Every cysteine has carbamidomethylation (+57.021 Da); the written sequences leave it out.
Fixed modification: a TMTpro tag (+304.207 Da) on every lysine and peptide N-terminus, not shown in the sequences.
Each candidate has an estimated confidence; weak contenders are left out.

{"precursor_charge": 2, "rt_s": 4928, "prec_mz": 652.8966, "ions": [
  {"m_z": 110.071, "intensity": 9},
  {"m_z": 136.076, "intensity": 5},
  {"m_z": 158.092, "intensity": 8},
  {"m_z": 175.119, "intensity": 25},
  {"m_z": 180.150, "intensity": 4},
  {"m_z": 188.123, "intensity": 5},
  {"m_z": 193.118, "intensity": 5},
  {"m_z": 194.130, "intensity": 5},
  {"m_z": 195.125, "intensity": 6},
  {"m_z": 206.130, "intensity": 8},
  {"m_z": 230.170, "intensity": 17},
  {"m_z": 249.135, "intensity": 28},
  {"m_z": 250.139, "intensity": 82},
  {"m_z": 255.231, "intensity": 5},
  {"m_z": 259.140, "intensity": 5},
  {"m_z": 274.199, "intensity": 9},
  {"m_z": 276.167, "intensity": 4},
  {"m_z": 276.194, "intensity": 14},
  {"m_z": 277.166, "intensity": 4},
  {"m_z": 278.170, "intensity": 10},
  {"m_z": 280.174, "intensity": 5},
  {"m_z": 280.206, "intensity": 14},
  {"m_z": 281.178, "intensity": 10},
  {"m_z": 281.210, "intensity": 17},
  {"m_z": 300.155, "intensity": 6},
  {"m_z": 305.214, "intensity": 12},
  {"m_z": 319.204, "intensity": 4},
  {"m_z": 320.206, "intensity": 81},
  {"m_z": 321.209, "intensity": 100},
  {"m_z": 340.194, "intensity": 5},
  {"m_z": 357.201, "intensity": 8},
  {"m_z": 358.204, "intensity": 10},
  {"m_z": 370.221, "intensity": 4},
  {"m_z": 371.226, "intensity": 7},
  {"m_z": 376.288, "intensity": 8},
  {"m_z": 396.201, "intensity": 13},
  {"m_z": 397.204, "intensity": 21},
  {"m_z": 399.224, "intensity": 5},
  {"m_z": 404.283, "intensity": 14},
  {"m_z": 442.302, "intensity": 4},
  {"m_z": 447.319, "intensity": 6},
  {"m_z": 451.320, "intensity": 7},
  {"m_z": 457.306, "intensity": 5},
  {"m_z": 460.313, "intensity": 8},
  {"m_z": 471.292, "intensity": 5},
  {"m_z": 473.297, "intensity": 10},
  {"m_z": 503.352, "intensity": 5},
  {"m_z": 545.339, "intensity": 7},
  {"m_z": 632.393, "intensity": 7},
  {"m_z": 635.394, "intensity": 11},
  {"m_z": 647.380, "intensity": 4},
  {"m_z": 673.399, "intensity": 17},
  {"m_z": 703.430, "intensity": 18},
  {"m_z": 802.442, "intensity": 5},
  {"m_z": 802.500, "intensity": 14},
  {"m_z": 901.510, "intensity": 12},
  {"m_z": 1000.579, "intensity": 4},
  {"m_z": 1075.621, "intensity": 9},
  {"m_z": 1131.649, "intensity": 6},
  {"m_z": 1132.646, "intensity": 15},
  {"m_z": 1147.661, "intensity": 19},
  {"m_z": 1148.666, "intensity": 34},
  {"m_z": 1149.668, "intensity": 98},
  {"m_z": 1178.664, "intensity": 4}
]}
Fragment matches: 158.092 y1-NH3 | 175.119 y1 | 259.140 y2-NH3 | 276.167 y2 | 305.214 whole tag | 376.288 a1 | 404.283 b1 | 503.352 b2 | 632.393 b3 | 673.399 y6 | 703.430 b4 | 802.442 y7 | 802.500 b5 | 901.510 y8
ID: VVEAVVQTR (very high, 99%)
PTMs: only the fixed ones
Molecular formula: C51[13C]7H102N14[15N]2O17
Protein match: KN motif and ankyrin repeat domain-containing protein 1 (KANK1, Q14678)
Neutral mass: 1303.779 Da
Order not fixed by the main ion series: V6-Q7

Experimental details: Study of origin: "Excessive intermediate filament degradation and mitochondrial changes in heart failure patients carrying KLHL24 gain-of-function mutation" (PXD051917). The sample material stems from Homo sapiens. Digestion: trypsin. Mass spectrometer Orbitrap Exploris 480, fragmentation HCD.